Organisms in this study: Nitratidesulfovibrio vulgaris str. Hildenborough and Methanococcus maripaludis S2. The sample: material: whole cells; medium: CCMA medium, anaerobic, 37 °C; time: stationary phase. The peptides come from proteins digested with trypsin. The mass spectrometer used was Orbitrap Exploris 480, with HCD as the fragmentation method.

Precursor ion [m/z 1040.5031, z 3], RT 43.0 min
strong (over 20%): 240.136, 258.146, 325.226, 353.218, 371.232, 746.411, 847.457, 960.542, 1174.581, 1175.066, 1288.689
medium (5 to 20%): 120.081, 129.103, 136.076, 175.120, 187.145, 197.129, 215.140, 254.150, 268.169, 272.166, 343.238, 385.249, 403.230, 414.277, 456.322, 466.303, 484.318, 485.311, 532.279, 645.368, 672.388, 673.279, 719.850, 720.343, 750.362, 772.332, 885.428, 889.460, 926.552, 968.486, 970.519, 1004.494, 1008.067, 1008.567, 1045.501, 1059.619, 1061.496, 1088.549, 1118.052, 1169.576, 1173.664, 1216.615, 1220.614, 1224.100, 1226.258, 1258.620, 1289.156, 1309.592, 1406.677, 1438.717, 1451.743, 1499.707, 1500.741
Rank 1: LDDEAEVLIDAAEITPGEGAAQAMSDAPAVK with a sodium ion in place of a proton (+21.982 Da) (unlocalised)
Probability correct: 0.40
Ion assignments:
129.103: y1-H2O
414.277: y4
485.311: y5
673.279: b6
750.362: y16²⁺
772.332: b7
885.428: b8
889.460: y9
1061.496: y22²⁺
1088.549: y11
1118.052: y23²⁺
1174.581: y24²⁺
1216.615: y13
1224.100: y25²⁺
1499.707: y16